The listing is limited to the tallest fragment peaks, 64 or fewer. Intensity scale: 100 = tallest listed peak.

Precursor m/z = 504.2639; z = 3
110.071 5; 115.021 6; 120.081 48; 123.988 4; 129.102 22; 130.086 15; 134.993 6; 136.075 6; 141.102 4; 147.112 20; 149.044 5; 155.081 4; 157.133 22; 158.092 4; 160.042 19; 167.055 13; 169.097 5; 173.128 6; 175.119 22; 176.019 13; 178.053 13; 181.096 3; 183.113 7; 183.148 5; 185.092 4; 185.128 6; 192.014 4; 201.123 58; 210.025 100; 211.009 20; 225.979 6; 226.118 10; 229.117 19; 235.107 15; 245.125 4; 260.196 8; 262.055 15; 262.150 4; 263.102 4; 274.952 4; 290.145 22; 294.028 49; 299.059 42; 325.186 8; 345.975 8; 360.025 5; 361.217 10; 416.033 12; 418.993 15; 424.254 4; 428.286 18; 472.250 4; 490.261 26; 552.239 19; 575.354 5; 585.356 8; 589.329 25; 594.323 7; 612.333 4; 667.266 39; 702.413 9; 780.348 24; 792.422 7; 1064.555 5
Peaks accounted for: imm F at 120.081 | y1-H2O at 129.102 | y1-NH3 at 130.086 | y1 at 147.112 | a2 at 157.133 | b2 at 185.128 | y2 at 260.196 | y4 at 428.286 | y5 at 575.354 | y9 at 1064.555
Putative IDs:
1. LADFSC(+57.02)NKFPAIK (more likely than not, 80%)
Measured neutral mass: 1509.770 Da

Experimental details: The sample comes from Homo sapiens. Recorded for this sample: material: eccrine sweat; clinical group: healthy. The digest was prepared with trypsin. The measurements were made on Q Exactive Plus. These are deconvoluted peaks, so an ion of higher charge, the precursor included, can appear at its 1+ m/z.